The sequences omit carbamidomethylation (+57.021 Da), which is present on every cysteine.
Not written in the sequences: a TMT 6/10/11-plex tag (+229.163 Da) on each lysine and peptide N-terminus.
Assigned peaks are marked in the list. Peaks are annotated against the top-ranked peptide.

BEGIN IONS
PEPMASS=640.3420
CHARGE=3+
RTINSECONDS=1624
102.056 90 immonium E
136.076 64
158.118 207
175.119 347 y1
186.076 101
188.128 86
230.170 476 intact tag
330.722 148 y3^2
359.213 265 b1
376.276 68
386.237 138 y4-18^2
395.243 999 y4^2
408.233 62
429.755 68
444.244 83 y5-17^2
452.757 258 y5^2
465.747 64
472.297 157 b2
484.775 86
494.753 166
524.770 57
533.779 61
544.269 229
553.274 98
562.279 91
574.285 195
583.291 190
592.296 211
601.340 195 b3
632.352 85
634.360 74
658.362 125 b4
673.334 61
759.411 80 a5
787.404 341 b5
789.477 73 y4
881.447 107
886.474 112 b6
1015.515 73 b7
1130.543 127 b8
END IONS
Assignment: ELEGEVEN[Deamidated]EQKR
Posterior probability: 99%
Mods: deamidation on N8; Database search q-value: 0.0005; Precursor neutral mass: 1918.004 Da

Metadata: Biological source: Mus musculus. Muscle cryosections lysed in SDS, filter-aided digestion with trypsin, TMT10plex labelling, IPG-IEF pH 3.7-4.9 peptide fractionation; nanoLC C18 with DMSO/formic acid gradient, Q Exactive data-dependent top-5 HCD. Conditions of this sample: strain: C57BL/6 background; material: tibialis anterior muscle; health: mixed: healthy and Duchenne muscular dystrophy models; multiplexed genotypes: wild type, mdx, mdx52 (3 mice each); fraction: IEF fraction 22. The digesting enzyme was trypsin. The measurements used Q Exactive as the mass spectrometer and HCD for fragmentation.